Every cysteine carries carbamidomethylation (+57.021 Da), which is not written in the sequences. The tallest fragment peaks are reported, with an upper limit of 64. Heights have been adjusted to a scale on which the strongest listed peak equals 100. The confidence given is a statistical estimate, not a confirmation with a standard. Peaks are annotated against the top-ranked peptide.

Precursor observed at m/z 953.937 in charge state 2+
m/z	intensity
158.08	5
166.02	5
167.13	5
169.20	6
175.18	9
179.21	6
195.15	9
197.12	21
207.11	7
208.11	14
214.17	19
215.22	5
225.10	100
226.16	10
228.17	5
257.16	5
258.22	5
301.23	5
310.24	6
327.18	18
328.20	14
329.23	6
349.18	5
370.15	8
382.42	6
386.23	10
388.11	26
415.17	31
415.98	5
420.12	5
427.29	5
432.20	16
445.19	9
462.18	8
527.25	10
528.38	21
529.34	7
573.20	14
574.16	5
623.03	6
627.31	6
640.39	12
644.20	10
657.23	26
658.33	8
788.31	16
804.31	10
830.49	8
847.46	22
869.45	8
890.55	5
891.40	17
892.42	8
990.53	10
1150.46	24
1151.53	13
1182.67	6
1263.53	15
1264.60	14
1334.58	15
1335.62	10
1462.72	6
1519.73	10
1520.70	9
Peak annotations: 175.18 [y1] | 432.20 [y3] | 657.23 [y5] | 804.31 [y6] | 891.40 [y7] | 990.53 [y8] | 1150.46 [y9] | 1263.53 [y10] | 1334.58 [y11] | 1462.72 [y12] | 1519.73 [y13] | 225.10 [b2] | 388.11 [b3] | 445.19 [b4] | 573.20 [b5] | 644.20 [b6] | 158.08 [y1-NH3] | 415.17 [y3-NH3] | 207.11 [b2-H2O] | 370.15 [b3-H2O] | 627.31 [b6-NH3] | 197.12 [a2] | 415.98 [y3-NH3+i] | 574.16 [b5+i] | 658.33 [y5+i] | 892.42 [y7+i] | 1151.53 [y9+i] | 1264.60 [y10+i] | 1335.62 [y11+i] | 1520.70 [y13+i]
Shortlist:
* SHYGQALCVSFPQPCR, confident, 99%
Mods: only the fixed ones
Theoretical neutral mass: 1905.8614 Da
Explained intensity: 61%
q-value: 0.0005
Protein: Aminopeptidase B (RNPEP, Q9H4A4)
Neutral mass: 1905.859 Da
Stretches of unproven order: S1-H2, P12-Q13, P14-C15

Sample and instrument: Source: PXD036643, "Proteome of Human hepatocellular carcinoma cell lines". This sample is of Homo sapiens origin. Sample conditions: run type: fraction series; strain: HCCLM3; material: cultured cells; health: hepatocellular carcinoma; medium: DMEM with 10% fetal bovine serum; extract: whole-cell lysate tryptic peptides, high-pH reversed-phase fractionated; fraction: 6. Protease for the digest: trypsin. The spectra come from Q Exactive HF, and fragmentation was by HCD. The fragment scans are low resolution (about ±0.5 m/z).